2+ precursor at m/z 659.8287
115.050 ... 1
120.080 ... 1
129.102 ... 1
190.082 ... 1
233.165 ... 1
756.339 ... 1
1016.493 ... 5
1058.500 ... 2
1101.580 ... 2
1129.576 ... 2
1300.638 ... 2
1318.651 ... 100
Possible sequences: {"FLKGGGGGGGGGGGLGGG": "60%"}
Measured neutral mass: 1317.643 Da
Assigned peaks: 190.08: y3, 1058.50: y16, 1016.49: b14, 1129.58: b15, 115.05: y2-H2O, 233.17: a2, 1101.58: a15, 1318.65: precursor, 120.08: immonium F

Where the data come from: This sample is of Homo sapiens origin. Conditions of this sample: run type: fraction series; strain: SK-N-MC expressing HLA-A*02:01; material: cells; health: Ewing sarcoma; treatment: untreated; extract: HLA class I peptides (bb7.2 immunoprecipitation); fraction: 1. Digestion protocol: none (no protease). The instrument was Orbitrap Fusion.